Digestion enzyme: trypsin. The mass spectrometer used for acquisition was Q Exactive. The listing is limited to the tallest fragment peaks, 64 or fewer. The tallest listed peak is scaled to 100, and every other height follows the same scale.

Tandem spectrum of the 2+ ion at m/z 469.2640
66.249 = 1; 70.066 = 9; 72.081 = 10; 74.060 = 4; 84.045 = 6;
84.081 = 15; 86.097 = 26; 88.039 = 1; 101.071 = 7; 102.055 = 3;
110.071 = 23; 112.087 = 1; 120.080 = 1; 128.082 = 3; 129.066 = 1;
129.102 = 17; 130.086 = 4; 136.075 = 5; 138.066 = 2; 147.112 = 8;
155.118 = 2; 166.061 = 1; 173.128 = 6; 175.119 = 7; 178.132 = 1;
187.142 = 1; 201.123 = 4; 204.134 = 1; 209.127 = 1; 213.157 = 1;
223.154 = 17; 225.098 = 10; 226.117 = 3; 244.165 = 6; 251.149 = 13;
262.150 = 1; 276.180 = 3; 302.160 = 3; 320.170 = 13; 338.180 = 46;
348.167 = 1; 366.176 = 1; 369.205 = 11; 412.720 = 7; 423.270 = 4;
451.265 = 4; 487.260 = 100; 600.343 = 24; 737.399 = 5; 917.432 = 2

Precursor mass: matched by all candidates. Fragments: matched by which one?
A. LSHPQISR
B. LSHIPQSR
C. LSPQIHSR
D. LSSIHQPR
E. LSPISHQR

Answer: B

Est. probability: 99%
Marked peaks: 70.066 P immonium, 84.045 Q-NH3 immonium, 86.097 L/I immonium, 101.071 Q immonium, 110.071 H immonium, 112.087 R-NH3 immonium, 173.128 a(2), 175.119 y(1), 201.123 b(2), 223.154 int HI-CO, 225.098 int SH, 226.117 int PQ, 251.149 int HI, 262.150 y(2), 320.170 b(3)-H2O, 338.180 b(3), 369.205 y(6)²⁺, 412.720 y(7)²⁺, 423.270 a(4), 451.265 b(4), 487.260 y(4), 600.343 y(5), 737.399 y(6)